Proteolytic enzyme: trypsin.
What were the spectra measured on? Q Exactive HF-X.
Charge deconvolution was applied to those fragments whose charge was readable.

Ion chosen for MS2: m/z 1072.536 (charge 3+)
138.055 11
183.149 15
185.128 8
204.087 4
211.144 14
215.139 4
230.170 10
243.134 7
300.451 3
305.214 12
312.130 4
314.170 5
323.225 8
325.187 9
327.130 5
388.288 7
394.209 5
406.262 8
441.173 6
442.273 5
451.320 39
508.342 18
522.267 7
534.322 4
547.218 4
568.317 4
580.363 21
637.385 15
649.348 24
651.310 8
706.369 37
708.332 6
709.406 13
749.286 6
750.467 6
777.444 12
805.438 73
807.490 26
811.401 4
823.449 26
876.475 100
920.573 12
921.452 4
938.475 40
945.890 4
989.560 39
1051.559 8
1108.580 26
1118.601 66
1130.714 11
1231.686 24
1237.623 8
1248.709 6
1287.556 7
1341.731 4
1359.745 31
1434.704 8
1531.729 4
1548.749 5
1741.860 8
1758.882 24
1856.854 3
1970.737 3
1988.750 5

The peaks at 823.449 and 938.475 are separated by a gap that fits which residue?
The spacing of 115.026 matches aspartate (D), whose residue mass is 115.027.

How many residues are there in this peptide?
It contains 23 residues.

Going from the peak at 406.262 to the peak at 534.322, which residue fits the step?
A difference of 128.060 is observed; it matches glutamine (Q), residue mass 128.059.

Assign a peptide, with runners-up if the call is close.
(+304.21)-TQDGVALEIQPLNS(+79.97)QEGIDNEEK(+304.21)
Conf.: confident, 99%
Also possible: none found

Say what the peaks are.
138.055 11 ?
183.149 15 int. PL-CO
185.128 8 int. AL
204.087 4 ?
211.144 14 int. PL
215.139 4 int. LE-CO
230.170 10 ?
243.134 7 int. LE
300.451 3 ?
305.214 12 whole tag
312.130 4 ?
314.170 5 int. ALE
323.225 8 ?
325.187 9 int. PLN
327.130 5 ?
388.288 7 ?
394.209 5 ?
406.262 8 b1+
441.173 6 ?
442.273 5 ?
451.320 39 y1+
508.342 18 ?
522.267 7 ?
534.322 4 b2+
547.218 4 ?
568.317 4 ?
580.363 21 y2+
637.385 15 ?
649.348 24 b3+
651.310 8 ?
706.369 37 b4+
708.332 6 ?
709.406 13 y3+
749.286 6 int. PLNS(+79.97)QE
750.467 6 ?
777.444 12 a5+
805.438 73 b5+
807.490 26 ?
811.401 4 ?
823.449 26 y4+
876.475 100 b6+
920.573 12 ?
921.452 4 y5-NH3+
938.475 40 y5+
945.890 4 ?
989.560 39 b7+
1051.559 8 y6+
1108.580 26 y7+
1118.601 66 b8+
1130.714 11 ?
1231.686 24 b9+
1237.623 8 y8+
1248.709 6 ?
1287.556 7 ?
1341.731 4 b10-H2O+
1359.745 31 b10+
1434.704 8 y10-H3PO4+
1531.729 4 ?
1548.749 5 y11-H3PO4+
1741.860 8 ?
1758.882 24 y13-H3PO4+
1856.854 3 y13+
1970.737 3 ?
1988.750 5 ?